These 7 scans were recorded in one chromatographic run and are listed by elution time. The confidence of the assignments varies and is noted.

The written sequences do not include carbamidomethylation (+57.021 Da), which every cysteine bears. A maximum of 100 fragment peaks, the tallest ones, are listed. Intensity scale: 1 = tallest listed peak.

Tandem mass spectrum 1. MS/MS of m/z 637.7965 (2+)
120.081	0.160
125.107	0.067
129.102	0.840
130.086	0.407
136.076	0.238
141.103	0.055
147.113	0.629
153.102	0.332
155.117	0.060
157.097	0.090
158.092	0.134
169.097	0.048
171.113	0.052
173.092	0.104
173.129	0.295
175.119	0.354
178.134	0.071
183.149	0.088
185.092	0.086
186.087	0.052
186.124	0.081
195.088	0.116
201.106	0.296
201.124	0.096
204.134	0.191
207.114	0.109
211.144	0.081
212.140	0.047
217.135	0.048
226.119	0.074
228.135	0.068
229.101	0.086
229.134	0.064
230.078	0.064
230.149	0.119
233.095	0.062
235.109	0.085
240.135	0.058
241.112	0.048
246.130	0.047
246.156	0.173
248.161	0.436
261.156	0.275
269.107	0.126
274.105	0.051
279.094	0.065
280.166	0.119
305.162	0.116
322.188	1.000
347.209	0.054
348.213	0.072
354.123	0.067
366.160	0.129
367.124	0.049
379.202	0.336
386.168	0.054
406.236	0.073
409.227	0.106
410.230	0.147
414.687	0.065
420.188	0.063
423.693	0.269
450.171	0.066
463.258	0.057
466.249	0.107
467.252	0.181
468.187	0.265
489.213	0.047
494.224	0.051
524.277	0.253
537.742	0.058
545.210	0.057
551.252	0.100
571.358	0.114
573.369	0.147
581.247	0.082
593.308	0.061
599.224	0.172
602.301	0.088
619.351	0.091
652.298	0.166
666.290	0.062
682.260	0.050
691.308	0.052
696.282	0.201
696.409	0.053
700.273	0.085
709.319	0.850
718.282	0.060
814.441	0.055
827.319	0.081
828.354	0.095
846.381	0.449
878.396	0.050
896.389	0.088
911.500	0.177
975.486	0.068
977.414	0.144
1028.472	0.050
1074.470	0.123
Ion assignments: 129.102 [y_1-18], 130.086 [y_1-17], 147.113 [y_1], 173.129 [a_2], 201.124 [b_2], 230.149 [y_2-18], 248.161 [y_2], 274.105 [int(TGD)], 280.166 [b_3-18], 366.160 [int(PMH)], 379.202 [y_3], 414.687 [y_8-18(2+)], 423.693 [y_8(2+)], 489.213 [y_9(2+)], 494.224 [y_4], 537.742 [y_10(2+)], 551.252 [y_5], 581.247 [y_11(2+)], 652.298 [y_6], 691.308 [y_7-18], 709.319 [y_7], 828.354 [y_8-18], 846.381 [y_8], 878.396 [b_9-18], 896.389 [b_9], 977.414 [y_9], 1074.470 [y_10]
Candidates, best first: {"LSPMHGTGDMTK": "99%"}
Calculated mass: 1273.5795 Da
Explained intensity: 42%
Backbone bonds with an ion: 11 of 11
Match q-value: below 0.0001
Measured neutral mass: 1273.578 Da

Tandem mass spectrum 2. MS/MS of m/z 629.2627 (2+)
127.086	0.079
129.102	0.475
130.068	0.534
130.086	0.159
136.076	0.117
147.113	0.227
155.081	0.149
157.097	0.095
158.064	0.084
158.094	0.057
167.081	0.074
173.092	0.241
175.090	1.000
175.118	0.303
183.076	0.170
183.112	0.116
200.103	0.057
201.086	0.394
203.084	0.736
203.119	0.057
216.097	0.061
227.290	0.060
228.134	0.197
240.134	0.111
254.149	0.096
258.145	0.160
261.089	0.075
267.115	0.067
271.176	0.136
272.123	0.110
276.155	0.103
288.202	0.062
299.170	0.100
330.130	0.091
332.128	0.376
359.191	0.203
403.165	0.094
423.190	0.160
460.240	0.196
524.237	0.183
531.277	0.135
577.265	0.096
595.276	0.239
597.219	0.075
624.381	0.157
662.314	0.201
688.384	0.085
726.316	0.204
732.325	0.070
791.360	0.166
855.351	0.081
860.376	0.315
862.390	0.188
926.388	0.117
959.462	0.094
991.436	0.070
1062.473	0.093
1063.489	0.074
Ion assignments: 129.102 [y_1-18], 130.086 [y_1-17], 147.113 [y_1], 175.090 [a_2], 203.084 [b_2], 258.145 [y_2-18], 272.123 [int(AEA)], 276.155 [y_2], 330.130 [int(EAE)], 332.128 [b_3], 359.191 [y_3-64], 403.165 [b_4], 423.190 [y_3], 460.240 [y_4-64], 524.237 [y_4], 531.277 [y_5-64], 577.265 [y_5-18], 595.276 [y_5], 662.314 [y_6-64], 726.316 [y_6], 791.360 [y_7-64], 855.351 [y_7], 862.390 [y_8-64], 926.388 [y_8], 991.436 [y_9-64], 1062.473 [y_10-64]
Candidates, best first: {"MAEAEMATM(+15.99)EK": "99%"}
Calculated mass: 1256.5087 Da
Explained intensity: 57%
Backbone bonds with an ion: 9 of 10
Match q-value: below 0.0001
Measured neutral mass: 1256.511 Da

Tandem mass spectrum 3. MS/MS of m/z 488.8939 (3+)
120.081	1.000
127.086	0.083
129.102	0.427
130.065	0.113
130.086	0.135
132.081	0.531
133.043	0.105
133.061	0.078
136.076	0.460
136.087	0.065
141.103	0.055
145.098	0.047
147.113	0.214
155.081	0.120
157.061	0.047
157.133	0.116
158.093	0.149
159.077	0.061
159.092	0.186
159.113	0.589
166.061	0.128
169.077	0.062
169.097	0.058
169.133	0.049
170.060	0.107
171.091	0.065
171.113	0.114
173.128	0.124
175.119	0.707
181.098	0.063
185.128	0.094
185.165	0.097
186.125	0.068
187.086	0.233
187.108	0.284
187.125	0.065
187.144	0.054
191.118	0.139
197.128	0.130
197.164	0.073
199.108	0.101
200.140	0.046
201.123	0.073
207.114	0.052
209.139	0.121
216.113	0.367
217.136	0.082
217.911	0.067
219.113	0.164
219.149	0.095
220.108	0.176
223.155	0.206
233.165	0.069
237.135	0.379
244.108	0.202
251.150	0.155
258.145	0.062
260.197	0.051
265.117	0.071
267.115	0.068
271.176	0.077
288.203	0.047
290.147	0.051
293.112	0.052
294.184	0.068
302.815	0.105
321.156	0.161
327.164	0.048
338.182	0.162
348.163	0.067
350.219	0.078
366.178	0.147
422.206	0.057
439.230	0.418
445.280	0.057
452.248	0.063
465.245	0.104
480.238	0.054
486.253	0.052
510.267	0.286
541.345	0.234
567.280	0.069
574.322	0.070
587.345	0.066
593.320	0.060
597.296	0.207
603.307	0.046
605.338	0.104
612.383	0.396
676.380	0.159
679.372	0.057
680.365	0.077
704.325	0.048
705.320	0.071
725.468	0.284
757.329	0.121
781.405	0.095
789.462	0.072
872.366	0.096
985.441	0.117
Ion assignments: 133.043 [immonium C(cam)], 136.076 [immonium Y], 158.093 [y_1-17], 159.092 [immonium W], 175.119 [y_1], 216.113 [a_2], 244.108 [b_2], 290.147 [y_5-18(2+)], 321.156 [y_2-17], 338.182 [y_2], 350.219 [int(VHI)], 366.178 [int(HID)], 422.206 [y_3-17], 439.230 [y_3], 465.245 [int(VHID)], 480.238 [b_4], 510.267 [y_4], 593.320 [b_5], 597.296 [y_5], 704.325 [y_11(2+)], 757.329 [y_6], 985.441 [y_8]
Candidates, best first: {"GWVHIDCSATYR": "99%"}
Calculated mass: 1463.6616 Da
Explained intensity: 29%
Backbone bonds with an ion: 10 of 11
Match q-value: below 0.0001
Measured neutral mass: 1463.660 Da

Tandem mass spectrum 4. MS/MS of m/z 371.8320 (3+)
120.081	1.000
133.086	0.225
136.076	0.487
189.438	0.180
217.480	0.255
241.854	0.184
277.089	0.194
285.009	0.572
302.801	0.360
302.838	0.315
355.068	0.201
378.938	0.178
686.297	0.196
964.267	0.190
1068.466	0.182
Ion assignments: 277.089 [b_2]
Candidates, best first: {"(+42.01)-M(+15.99)SEM(+15.99)LVSDK": "60%"}
Measured neutral mass: 1112.474 Da

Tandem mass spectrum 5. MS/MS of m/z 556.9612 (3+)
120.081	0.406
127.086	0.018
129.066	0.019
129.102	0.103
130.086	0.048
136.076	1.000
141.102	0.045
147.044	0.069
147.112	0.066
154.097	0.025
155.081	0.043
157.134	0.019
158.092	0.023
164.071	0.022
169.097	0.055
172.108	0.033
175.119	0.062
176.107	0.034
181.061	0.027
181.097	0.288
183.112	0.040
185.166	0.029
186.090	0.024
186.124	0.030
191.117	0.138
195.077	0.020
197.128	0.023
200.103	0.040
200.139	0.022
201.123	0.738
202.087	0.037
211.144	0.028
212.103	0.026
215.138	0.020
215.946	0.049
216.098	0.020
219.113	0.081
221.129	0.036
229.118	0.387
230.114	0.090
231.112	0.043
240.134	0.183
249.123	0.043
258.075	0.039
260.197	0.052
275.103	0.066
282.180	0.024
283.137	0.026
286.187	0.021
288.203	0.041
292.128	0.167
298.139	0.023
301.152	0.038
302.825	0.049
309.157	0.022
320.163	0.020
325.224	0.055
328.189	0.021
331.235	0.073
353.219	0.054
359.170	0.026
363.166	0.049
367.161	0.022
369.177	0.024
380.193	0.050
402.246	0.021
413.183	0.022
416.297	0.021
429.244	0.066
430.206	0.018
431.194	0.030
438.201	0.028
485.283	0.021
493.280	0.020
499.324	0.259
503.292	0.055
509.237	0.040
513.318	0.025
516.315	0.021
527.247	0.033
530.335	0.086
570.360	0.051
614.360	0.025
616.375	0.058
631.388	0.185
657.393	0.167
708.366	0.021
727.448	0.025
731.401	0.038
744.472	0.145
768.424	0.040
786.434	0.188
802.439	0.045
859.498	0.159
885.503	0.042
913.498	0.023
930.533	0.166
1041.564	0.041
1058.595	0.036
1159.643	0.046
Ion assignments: 120.081 [immonium F], 129.102 [y_1-18], 130.086 [y_1-17], 136.076 [immonium Y], 147.112 [y_1], 200.139 [y_3-17(2+)], 275.103 [b_2-17], 283.137 [int(TQA-18)], 286.187 [y_2-17], 292.128 [b_2], 301.152 [int(TQA)], 320.163 [int(AFT)], 363.166 [b_3], 416.297 [y_3], 485.283 [int(TNLR)], 513.318 [y_4-17], 530.335 [y_4], 614.360 [y_5-17], 631.388 [y_5], 727.448 [y_6-17], 744.472 [y_6], 859.498 [y_7], 930.533 [y_8], 1041.564 [y_9-17], 1058.595 [y_9], 1159.643 [y_10]
Candidates, best first: {"YQAFTQADLTNLRK": "99%"}
Calculated mass: 1667.8631 Da
Explained intensity: 39%
Backbone bonds with an ion: 11 of 13
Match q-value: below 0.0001
Measured neutral mass: 1667.862 Da
Likely interfering peptide: DLVESAPAALK/2 at m/z 557.31, with 229.118 [b_2], 260.197 [y_2], 328.189 [b_3], 331.235 [y_3], 499.324 [y_5], 570.360 [y_6], 657.393 [y_7], 786.434 [y_8], 885.503 [y_9]

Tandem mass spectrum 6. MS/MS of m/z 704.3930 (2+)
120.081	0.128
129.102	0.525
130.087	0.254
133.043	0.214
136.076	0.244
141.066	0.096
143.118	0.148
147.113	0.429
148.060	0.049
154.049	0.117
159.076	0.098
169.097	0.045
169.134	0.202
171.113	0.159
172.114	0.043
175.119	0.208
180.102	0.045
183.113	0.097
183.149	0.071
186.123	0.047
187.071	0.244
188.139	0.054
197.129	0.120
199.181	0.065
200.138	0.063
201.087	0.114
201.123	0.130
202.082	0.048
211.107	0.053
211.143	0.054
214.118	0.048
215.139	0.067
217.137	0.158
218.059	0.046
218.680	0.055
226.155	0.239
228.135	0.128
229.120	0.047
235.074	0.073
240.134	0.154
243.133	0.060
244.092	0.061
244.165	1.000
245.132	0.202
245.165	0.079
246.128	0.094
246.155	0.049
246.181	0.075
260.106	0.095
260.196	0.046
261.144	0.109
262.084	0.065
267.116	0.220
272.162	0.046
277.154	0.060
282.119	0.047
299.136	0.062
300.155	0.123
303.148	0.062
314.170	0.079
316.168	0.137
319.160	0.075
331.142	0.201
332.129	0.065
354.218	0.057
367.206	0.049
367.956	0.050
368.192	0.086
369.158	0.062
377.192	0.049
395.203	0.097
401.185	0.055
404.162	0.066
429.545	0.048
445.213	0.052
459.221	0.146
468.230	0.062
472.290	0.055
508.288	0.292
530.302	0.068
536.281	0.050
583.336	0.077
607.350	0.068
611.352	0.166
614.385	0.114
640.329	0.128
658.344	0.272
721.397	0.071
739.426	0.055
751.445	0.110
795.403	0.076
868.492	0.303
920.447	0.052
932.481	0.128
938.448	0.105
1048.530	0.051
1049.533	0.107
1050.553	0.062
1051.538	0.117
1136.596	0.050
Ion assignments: 129.102 [y_1-18], 130.087 [y_1-17], 133.043 [immonium C(cam)], 143.118 [a_2], 147.113 [y_1], 171.113 [b_2], 226.155 [y_2-18], 244.165 [y_2], 282.119 [int(HGS)], 303.148 [a_3], 331.142 [b_3], 395.203 [int(HGSL)], 614.385 [y_6], 751.445 [y_7], 920.447 [b_9-18], 938.448 [b_9], 1051.538 [b_10]
Candidates, best first: {"LGCLNVHGSLLPK": "99%"}
Calculated mass: 1406.7704 Da
Explained intensity: 33%
Backbone bonds with an ion: 8 of 12
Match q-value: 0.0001
Measured neutral mass: 1406.771 Da

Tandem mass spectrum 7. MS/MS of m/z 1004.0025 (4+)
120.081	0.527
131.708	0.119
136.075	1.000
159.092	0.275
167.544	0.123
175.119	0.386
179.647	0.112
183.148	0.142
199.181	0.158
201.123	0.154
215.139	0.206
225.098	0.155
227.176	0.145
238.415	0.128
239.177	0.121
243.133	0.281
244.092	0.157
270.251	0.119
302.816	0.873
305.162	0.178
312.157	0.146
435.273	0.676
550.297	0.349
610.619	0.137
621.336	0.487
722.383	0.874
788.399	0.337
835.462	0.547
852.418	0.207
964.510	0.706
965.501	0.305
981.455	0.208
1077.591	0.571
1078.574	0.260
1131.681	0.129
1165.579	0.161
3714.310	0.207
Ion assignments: 120.081 [immonium F], 136.075 [immonium Y], 159.092 [immonium W], 175.119 [y_1], 199.181 [int(LI-28)], 201.123 [int(SL)], 215.139 [int(LT)], 225.098 [b_2], 227.176 [int(LI)], 243.133 [int(EL)], 244.092 [int(NE)], 305.162 [y_2-17], 435.273 [y_3], 550.297 [y_4], 621.336 [y_5], 722.383 [y_6], 835.462 [y_7], 852.418 [b_8], 964.510 [y_8], 981.455 [b_9], 1077.591 [y_9], 1165.579 [b_11]
Candidates, best first: {"HSLGLTNEELADTFTEWNKGELSSYLIEITADIFR": "90%"}
Calculated mass: 4011.9742 Da
Explained intensity: 72%
Backbone bonds with an ion: 12 of 34
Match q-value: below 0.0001
Measured neutral mass: 4011.981 Da

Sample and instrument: The study covers Candida albicans and Proteus mirabilis HI4320. Sample details: strain: HI4320; medium: KBM cell culture medium; treatment: none (unconditioned medium); time: 5 h. Proteolysis: trypsin. MS/MS acquired on Q Exactive HF.